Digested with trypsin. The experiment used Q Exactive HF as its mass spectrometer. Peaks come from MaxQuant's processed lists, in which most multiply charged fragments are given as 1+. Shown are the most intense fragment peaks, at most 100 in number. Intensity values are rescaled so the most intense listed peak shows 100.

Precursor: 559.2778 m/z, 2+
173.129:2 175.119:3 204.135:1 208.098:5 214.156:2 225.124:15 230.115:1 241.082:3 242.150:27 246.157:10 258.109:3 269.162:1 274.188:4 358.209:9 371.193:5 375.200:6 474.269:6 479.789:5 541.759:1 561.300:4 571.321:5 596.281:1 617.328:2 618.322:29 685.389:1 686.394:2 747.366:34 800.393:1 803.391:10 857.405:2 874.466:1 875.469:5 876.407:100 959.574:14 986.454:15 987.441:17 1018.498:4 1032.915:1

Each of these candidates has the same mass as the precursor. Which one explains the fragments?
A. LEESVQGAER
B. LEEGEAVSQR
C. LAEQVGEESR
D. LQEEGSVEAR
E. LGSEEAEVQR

D. Matched b and y ions stand at 2 for A, 1 for B, 1 for C, 10 for D and 1 for E.

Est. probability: 99%
Peaks accounted for:
876.407	y8+
747.366	y7+
618.322	y6+
242.150	b2+
987.441	y9-NH3+
986.454	y9-H2O+
225.124	b2-NH3+
246.157	y2+
375.200	y3+
474.269	y4+
371.193	b3+
561.300	y5+
175.119	y1+
258.109	int. QE
214.156	a2+
230.115	int. QE-CO